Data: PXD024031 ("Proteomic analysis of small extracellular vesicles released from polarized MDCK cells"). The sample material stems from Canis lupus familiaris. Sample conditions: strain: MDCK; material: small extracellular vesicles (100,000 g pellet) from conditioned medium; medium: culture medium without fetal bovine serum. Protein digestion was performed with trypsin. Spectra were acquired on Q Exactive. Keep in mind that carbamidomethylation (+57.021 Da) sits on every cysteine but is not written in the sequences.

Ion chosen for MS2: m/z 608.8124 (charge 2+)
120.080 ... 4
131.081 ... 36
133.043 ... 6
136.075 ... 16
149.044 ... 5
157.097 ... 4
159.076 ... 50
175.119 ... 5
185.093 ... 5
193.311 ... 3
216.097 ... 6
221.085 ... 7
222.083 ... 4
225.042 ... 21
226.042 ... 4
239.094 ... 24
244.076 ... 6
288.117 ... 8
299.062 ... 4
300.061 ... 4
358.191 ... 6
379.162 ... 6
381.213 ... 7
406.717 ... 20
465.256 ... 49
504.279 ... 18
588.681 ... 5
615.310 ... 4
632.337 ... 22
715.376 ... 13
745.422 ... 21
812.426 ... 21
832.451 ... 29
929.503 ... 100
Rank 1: SAEPSLQSLER
ID confidence: confident
Mods: none; Precursor mass error: +0.6 ppm; Observed mass: 1215.610 Da; Order not fixed by the main ion series: S1-A2, S8-E10
Ion assignments: 175.119 is y1; 504.279 is y4; 632.337 is y5; 745.422 is y6; 832.451 is y7; 929.503 is y8; 465.256 is y8++; 159.076 is b2; 288.117 is b3; 615.310 is y5-NH3; 131.081 is a2; 157.097 is internal PS-CO; 185.093 is internal PS; 216.097 is internal QS